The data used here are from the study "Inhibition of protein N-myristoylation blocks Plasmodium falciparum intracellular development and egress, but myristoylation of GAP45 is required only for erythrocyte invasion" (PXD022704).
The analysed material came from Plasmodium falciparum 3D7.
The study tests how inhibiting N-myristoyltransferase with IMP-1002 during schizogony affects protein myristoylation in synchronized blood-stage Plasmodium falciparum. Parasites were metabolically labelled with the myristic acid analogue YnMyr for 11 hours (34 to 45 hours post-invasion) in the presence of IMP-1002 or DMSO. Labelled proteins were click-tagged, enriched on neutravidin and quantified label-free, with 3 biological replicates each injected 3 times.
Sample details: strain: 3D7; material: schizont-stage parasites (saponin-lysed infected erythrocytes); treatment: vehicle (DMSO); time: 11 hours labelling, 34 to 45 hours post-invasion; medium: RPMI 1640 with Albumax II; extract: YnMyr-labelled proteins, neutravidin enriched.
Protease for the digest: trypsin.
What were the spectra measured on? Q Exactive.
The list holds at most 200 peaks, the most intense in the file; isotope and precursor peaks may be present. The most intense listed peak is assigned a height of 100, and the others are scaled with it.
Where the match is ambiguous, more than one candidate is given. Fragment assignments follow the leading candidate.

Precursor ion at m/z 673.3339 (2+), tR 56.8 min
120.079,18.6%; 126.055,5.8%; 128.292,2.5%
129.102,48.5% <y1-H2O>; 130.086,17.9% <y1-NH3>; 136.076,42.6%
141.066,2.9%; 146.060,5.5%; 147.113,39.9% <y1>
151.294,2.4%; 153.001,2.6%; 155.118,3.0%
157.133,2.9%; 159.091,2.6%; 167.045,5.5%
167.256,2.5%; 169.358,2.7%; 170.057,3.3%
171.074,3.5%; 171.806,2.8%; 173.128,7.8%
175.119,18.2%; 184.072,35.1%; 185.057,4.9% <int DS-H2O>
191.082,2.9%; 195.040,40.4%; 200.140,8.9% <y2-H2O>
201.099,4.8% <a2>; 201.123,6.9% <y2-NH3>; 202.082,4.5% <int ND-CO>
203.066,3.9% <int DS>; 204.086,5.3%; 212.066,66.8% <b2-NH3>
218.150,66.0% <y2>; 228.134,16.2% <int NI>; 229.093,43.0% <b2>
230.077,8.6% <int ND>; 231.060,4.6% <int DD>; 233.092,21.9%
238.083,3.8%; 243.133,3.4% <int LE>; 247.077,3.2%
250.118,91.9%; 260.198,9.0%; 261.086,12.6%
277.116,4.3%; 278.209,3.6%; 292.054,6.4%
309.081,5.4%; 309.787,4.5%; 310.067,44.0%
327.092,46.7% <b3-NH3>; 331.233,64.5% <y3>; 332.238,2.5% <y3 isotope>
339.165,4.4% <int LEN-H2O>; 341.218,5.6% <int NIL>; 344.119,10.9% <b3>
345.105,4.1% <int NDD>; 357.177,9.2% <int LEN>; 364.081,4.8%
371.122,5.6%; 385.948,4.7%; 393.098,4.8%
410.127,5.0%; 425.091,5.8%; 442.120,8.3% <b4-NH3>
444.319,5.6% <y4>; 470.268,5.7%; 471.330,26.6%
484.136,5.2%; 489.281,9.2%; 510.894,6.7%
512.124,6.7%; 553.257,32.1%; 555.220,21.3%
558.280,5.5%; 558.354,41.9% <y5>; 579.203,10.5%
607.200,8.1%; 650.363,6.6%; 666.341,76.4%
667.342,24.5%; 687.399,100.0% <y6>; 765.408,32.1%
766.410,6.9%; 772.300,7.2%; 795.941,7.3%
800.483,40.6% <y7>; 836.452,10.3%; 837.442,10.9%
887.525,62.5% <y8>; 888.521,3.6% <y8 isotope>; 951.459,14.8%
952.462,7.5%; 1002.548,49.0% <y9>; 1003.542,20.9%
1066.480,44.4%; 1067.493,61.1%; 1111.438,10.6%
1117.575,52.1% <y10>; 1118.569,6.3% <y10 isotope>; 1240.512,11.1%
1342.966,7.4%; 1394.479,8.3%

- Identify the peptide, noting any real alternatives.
  #1 NNDDSLENILAK (prob. 99%)